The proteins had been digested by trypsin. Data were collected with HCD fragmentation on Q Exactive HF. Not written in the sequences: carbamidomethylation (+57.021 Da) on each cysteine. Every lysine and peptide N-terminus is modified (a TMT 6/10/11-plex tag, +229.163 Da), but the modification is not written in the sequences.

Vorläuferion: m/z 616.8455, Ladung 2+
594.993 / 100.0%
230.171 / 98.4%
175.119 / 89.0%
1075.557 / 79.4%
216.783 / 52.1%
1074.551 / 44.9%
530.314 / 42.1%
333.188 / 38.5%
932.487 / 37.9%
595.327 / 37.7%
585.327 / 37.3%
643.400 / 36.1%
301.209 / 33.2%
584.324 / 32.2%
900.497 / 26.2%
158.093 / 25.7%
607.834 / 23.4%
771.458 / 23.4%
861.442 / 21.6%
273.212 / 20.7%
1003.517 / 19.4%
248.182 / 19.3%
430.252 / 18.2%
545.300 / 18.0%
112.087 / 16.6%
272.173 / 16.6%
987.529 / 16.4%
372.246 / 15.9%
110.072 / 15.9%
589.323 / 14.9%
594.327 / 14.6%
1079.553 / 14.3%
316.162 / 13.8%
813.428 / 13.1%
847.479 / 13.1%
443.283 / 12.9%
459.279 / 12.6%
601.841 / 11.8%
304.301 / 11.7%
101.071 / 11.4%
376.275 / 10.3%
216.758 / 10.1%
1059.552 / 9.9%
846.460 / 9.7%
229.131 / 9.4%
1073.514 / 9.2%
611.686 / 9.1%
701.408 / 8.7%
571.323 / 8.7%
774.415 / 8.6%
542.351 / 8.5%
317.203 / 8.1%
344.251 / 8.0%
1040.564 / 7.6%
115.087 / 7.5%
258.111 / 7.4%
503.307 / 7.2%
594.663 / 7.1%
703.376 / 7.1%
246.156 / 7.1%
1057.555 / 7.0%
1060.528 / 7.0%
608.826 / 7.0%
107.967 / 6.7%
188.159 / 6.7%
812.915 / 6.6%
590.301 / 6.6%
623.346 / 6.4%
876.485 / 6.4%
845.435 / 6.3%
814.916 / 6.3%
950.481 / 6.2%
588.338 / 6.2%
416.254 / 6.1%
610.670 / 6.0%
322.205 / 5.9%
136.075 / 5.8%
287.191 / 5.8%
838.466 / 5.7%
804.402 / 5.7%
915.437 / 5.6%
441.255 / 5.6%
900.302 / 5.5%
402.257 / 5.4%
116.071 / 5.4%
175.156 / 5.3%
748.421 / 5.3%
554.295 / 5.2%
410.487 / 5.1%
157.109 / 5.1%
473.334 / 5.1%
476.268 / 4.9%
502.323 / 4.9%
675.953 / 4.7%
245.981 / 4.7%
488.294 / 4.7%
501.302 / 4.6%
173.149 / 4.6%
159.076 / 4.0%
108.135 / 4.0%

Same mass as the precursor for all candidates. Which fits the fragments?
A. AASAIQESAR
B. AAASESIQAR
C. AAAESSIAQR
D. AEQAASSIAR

Final answer: A, AASAIQESAR. Matched ions (b and y): 16 for A, 10 for B, 6 for C and 6 for D.

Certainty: 99%
What each peak is: {"230.171": "tag ion", "175.119": "y1", "530.314": "b4", "333.188": "y3", "932.487": "y9", "643.400": "b5", "301.209": "b1", "900.497": "b7", "158.093": "y1-NH3", "607.834": "p-H2O 2+", "771.458": "b6", "861.442": "y8", "273.212": "a1", "112.087": "immonium R-NH3", "987.529": "b8", "372.246": "b2", "316.162": "y3-NH3", "459.279": "b3", "101.071": "immonium Q", "229.131": "y2-NH3", "774.415": "y7", "344.251": "a2", "1040.564": "b9-H2O", "703.376": "y6", "246.156": "y2", "590.301": "y5", "157.109": "y1-H2O", "502.323": "a4"}